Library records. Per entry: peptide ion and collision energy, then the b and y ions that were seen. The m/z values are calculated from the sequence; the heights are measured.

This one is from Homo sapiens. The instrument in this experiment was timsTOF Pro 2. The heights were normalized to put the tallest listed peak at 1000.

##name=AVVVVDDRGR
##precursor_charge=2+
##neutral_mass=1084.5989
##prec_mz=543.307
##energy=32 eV
         m/z     Relative   Annotation
     175.119          122           y1
     270.181          611           b3
     369.250          400           b4
     388.242         1000           y3
     468.318          256           b5
     503.268          656           y4
     583.345          111           b6
     618.295          244           y5
     698.372          444           b7
     717.364          533           y6
     816.432          156           y7
     854.473          267           b8
     915.501          300           y8
    1014.569          267           y9

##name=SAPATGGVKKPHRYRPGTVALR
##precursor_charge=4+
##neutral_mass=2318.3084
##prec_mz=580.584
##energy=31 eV
         m/z     Relative   Annotation
     542.257          357           b7
     594.852         1000      y10(2+)
     616.378          298           y6
     713.430          440           y7
     775.955          345      y13(2+)
     889.537          155      y15(2+)
     946.558          322      y17(2+)

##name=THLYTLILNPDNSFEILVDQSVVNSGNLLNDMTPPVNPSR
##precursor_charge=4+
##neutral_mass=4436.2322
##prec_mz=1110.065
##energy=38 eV
         m/z     Relative   Annotation
     359.204          310           y3
     383.714          798       y7(2+)
     434.238          393       y8(2+)
     473.247          571           y4
     478.284          500       b8(2+)
     669.368          119           y6
     729.393          322           b6
     766.421         1000           y7
     815.417          119      b14(2+)
     842.477          143           b7
     867.468          298           y8
     913.447          631      y17(2+)
     936.481          119      b16(2+)
     955.561          274           b8
    1042.557          155      b18(2+)
    1056.031          631      y20(2+)
    1069.604          607           b9
    1100.070          560      b19(2+)
    1120.060          571      y21(2+)
    1177.574          119      y22(2+)
    1207.616          298      b21(2+)
    1227.579          119          y11
    1281.684          262          b11
    1340.663          274          y12
    1363.705          500      b24(2+)
    1549.296          333      b28(2+)
    1605.838          714      b29(2+)

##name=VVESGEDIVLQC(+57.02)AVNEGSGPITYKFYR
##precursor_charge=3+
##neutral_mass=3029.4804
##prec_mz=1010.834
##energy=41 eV
         m/z     Relative   Annotation
     328.187          910           b3
     338.182          385           y2
     439.232          308       y6(2+)
     472.240          128           b5
     485.251          500           y3
     544.300          295       y8(2+)
     601.283          167           b6
     613.346          551           y4
     644.838         1000      y11(2+)
     716.310          667           b7
     766.381          590      y13(2+)
     829.394          577           b8
     877.457          282           y6
     928.462          436           b9
    1041.546          154          b10
    1052.020          321      y18(2+)
    1101.554          321      y19(2+)
    1215.610          295      y21(2+)
    1308.642          282      y23(2+)
    1352.158          961      y24(2+)
    1416.679          526      y25(2+)
    1417.711          500          y12
    1466.213          410      y26(2+)

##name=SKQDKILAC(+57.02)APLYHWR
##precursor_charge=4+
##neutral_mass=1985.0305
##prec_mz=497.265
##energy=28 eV
         m/z     Relative   Annotation
     249.632          390       y3(2+)
     294.161          553       b5(2+)
     331.164          268       y4(2+)
     344.193          260           b3
     361.198          650           y2
     387.706           81       y5(2+)
     436.232          667       y6(2+)
     442.764          431       b8(2+)
     459.220          171           b4
     498.257          423           y3
     522.779          268       b9(2+)
     558.298          203      b10(2+)
     587.285          244       y9(2+)
     587.315           98           b5
     606.824          342      b11(2+)
     643.827          171      y10(2+)
     661.320         1000           y4
     700.399          415           b6
     774.405          333           y5
     871.457          837           y6
     884.520          195           b8
     942.494          471           y7
    1102.525          187           y8